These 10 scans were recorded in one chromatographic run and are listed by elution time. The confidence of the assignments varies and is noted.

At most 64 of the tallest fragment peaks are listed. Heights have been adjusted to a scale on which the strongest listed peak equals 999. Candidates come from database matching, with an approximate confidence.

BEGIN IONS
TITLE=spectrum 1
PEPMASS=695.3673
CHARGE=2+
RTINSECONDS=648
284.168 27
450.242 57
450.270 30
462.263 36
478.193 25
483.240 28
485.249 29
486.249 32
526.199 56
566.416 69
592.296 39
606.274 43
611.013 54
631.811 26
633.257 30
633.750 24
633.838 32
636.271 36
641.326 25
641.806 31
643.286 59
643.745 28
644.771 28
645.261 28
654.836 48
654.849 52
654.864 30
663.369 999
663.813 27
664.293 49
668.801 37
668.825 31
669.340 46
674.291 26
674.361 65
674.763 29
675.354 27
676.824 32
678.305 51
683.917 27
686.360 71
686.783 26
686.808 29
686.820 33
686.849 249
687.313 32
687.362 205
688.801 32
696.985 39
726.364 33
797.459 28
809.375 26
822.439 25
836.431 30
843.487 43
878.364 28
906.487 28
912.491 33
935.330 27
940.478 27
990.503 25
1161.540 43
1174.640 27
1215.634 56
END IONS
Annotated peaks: {"450.242": "y3", "485.249": "b4", "940.478": "b8", "1215.634": "b10", "912.491": "a8", "663.369": "precursor-64^2", "686.360": "precursor-18^2", "686.849": "precursor-17^2"}
Potential peptides:
#1 NVRDQLVDM[+15.9949]KR | 90%
Precursor mass error: +0.4 ppm; Bond coverage: 3 of 10; Protein: Fibrinogen alpha chain (FGA, P02672); Species: Bos taurus

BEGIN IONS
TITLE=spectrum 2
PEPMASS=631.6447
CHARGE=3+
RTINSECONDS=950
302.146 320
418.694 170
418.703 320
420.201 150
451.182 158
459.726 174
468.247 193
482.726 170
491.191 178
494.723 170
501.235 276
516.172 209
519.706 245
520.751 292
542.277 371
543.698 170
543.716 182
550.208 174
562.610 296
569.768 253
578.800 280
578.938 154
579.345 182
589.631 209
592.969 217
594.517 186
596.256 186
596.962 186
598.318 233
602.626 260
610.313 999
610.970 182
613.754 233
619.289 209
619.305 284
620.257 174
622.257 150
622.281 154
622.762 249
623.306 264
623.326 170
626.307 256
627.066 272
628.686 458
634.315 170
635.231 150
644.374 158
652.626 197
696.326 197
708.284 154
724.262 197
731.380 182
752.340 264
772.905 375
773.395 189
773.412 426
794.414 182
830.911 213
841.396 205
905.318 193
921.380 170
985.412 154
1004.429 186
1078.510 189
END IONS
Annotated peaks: {"418.703": "y6^2", "772.905": "y13^2", "459.726": "y7-17^2", "623.306": "y10-17^2", "841.396": "b8-18", "520.751": "b10-17^2", "610.313": "precursor-64^3", "773.412": "y13^2 iso1"}
Potential peptides:
#1 SM[+15.9949]NPGKLDVVKQEM[+15.9949]ER | 55%

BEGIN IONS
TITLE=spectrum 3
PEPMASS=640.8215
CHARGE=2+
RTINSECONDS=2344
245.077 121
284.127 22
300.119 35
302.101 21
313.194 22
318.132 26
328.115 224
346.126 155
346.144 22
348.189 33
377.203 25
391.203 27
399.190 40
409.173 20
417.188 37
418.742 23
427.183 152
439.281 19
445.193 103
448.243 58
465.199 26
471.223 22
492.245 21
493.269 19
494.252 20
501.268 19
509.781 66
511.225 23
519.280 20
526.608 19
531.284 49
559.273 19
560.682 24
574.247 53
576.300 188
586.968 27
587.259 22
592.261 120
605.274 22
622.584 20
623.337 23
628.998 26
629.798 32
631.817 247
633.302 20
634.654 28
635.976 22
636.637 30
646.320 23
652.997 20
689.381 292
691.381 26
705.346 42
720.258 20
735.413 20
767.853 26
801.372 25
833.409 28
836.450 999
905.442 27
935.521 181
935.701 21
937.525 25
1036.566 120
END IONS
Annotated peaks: {"377.203": "y3", "448.243": "y4", "576.300": "y5", "689.381": "y6", "836.450": "y7", "935.521": "y8", "1036.566": "y9", "245.077": "b2", "346.126": "b3", "445.193": "b4", "592.261": "b5", "705.346": "b6", "833.409": "b7", "559.273": "y5-17", "509.781": "y9-18^2", "328.115": "b3-18", "427.183": "b4-18", "574.247": "b5-18", "318.132": "a3", "631.817": "precursor-18^2"}
Potential peptides:
#1 DETVFLQATEK | 99%
Precursor mass error: -0.9 ppm; Bond coverage: 7 of 10; Protein: Complement C1q subcomponent subunit B (C1QB, Q2KIV9); Species: Bos taurus

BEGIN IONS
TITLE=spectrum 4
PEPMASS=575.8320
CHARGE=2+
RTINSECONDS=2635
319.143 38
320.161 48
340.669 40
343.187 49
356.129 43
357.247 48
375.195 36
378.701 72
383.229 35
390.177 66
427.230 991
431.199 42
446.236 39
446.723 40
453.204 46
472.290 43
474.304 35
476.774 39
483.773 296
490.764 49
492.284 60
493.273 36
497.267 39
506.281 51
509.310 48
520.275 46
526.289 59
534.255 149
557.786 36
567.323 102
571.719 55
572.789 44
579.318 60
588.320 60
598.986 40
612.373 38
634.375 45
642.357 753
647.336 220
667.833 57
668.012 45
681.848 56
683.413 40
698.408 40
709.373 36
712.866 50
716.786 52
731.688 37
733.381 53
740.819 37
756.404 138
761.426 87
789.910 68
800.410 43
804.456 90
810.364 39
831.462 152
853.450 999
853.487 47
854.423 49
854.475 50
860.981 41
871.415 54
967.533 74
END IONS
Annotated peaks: {"375.195": "y3", "642.357": "y6", "756.404": "y7", "378.701": "y7^2", "853.450": "y8", "427.230": "y8^2", "483.773": "y9^2", "509.310": "b5", "492.284": "b5-17", "567.323": "precursor-17^2"}
Potential peptides:
#1 LALPNPGLEAR | 99%
Precursor mass error: -1.0 ppm; Bond coverage: 5 of 10; Protein: Transporter (SLC6A19, G5E6L1); Species: Bos taurus

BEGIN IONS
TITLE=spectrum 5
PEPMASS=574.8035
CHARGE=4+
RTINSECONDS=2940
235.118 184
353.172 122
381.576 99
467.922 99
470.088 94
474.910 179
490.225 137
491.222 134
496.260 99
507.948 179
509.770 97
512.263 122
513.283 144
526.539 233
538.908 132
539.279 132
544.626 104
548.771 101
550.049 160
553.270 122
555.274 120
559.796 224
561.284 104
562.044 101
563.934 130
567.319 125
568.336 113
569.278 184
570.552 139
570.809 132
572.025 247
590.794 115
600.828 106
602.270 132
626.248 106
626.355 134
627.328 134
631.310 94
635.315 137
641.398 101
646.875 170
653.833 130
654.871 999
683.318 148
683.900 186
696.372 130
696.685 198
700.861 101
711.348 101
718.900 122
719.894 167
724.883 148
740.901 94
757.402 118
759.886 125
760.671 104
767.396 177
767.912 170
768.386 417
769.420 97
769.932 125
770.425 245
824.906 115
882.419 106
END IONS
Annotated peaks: {"654.871": "y11^2", "718.900": "y12^2", "769.420": "y13^2", "513.283": "y13^3", "631.310": "b5", "570.552": "precursor-17^4"}
Potential peptides:
#1 M[+15.9949]QELLQTQDFSKFQALKPK | 60%

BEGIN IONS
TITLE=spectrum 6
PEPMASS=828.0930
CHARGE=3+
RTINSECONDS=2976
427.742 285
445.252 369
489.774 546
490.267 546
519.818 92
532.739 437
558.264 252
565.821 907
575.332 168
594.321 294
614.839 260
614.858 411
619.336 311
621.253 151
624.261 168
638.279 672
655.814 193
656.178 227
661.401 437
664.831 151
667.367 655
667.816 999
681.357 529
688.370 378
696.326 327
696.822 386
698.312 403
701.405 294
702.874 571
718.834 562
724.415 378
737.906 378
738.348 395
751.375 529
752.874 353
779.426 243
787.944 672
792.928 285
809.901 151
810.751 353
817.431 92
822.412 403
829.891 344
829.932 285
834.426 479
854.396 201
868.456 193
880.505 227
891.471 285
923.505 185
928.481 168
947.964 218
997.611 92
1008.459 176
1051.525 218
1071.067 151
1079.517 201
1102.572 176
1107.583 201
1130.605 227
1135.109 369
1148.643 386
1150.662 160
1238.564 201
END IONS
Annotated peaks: {"638.279": "y5", "751.375": "y6", "1008.459": "y8", "1079.517": "y9", "667.816": "y12^2", "696.326": "y13^2", "752.874": "y14^2", "489.774": "b10^2", "1148.643": "b12", "737.906": "b16^2", "621.253": "y5-17", "947.964": "y18-18^2", "445.252": "b9-18^2", "565.821": "b12-18^2", "614.839": "b13-17^2", "792.928": "b17-18^2", "822.412": "precursor-17^3", "696.822": "y13^2 iso1"}
Potential peptides:
#1 QSGAIIHTVALGPSAAQELEQM[+15.9949]SK | 90%
Precursor mass error: +1.5 ppm; Bond coverage: 7 of 23; Protein: Calcium-activated chloride channel regulator 1 (CLCA1, F1MGZ5); Species: Bos taurus

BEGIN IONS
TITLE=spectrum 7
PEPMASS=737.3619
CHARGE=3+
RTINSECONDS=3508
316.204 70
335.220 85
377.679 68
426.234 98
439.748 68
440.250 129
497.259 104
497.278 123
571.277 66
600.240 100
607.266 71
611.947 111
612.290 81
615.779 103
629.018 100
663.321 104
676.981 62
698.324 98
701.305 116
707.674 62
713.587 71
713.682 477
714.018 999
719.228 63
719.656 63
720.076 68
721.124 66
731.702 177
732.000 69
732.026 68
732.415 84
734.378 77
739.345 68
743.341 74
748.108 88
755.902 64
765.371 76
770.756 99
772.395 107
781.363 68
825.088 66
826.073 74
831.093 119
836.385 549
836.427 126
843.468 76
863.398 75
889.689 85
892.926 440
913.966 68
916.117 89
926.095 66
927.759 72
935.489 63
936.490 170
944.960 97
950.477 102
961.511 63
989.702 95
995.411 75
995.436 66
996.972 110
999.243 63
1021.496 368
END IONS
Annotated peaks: {"439.748": "y7^2", "497.259": "y8^2", "612.290": "y10^2", "698.324": "y12^2", "836.385": "y14^2", "892.926": "y15^2", "1021.496": "y18^2", "713.682": "y19^3", "426.234": "b5", "732.415": "y6-17", "714.018": "y19^3 iso1"}
Potential peptides:
#1 APGSLIFEATDDDELTFRGR | 90%
Precursor mass error: -0.6 ppm; Bond coverage: 8 of 19; Protein: Cadherin-17 (CDH17, A6H7H6); Species: Bos taurus

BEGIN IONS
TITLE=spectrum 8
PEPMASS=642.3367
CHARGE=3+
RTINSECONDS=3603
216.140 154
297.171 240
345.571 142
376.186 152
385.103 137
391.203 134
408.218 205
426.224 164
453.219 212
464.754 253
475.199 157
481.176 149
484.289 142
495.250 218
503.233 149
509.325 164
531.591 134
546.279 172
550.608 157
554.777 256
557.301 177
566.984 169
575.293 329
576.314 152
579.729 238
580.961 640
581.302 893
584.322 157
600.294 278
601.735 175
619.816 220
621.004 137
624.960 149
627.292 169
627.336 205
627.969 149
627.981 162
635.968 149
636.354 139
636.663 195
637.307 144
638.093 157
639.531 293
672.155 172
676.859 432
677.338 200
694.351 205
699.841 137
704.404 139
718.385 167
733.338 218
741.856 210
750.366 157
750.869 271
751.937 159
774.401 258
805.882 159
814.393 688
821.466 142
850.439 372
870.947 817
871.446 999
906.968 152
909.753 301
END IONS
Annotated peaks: {"694.351": "y5", "850.439": "y7", "676.859": "y11^2", "750.366": "y12^2", "814.393": "y13^2", "870.947": "y14^2", "580.961": "y14^3", "677.338": "y5-17", "554.777": "y9-17^2", "741.856": "y12-17^2", "805.882": "y13-17^2", "621.004": "precursor-64^3", "636.663": "precursor-17^3", "750.869": "y12^2 iso1", "871.446": "y14^2 iso1"}
Potential peptides:
#1 ALLQM[+15.9949]VQQFGVDFEKR | 90%
Precursor mass error: +0.3 ppm; Bond coverage: 6 of 15; Protein: Dynamin-2 (DNM2, A6H7I5); Species: Bos taurus

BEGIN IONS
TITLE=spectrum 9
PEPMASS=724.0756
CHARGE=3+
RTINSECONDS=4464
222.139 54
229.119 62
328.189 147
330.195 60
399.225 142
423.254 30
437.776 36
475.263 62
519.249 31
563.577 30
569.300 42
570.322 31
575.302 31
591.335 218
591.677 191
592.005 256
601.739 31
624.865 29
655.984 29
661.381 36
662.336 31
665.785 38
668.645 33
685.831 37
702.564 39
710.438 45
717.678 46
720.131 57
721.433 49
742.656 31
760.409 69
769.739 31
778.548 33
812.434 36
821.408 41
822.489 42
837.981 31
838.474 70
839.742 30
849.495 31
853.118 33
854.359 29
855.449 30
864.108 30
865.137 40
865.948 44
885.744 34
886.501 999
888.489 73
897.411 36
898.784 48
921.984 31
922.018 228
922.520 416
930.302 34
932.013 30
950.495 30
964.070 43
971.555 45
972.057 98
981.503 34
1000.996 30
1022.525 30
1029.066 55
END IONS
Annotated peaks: {"821.408": "y7", "475.263": "y8^2", "837.981": "y15^2", "886.501": "y16^2", "922.018": "y17^2", "971.555": "y18^2", "1029.066": "y19^2", "229.119": "b2", "328.189": "b3", "399.225": "b4", "922.520": "y17^2 iso1", "972.057": "y18^2 iso1"}
Potential peptides:
#1 LDVAPISDIIAIKSPDTFVR | 90%
Precursor mass error: +0.2 ppm; Bond coverage: 7 of 19; Protein: Electron transfer flavoprotein subunit alpha, mitochondrial (ETFA, Q2KJE4); Species: Bos taurus

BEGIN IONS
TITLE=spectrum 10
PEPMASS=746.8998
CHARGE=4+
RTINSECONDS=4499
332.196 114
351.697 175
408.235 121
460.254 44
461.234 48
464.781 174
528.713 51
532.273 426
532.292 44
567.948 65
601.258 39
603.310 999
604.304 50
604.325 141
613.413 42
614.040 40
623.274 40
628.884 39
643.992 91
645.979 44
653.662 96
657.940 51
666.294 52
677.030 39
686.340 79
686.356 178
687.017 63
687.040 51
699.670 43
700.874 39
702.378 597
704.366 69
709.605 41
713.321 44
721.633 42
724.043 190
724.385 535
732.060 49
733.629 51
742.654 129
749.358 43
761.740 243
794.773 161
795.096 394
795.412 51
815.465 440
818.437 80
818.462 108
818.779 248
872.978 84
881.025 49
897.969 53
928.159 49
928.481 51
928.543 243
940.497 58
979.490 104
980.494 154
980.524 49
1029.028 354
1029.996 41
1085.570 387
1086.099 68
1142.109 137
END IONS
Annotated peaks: -
Potential peptides: not identified

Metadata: Sample source (organism): Bos taurus. Recorded for this sample: material: feces; setting: rewilded free-ranging herd, forest and coastal foraging; extract: microbial cell protein, in-gel tryptic digest. Digested with trypsin. Note that the instrument was timsTOF Pro.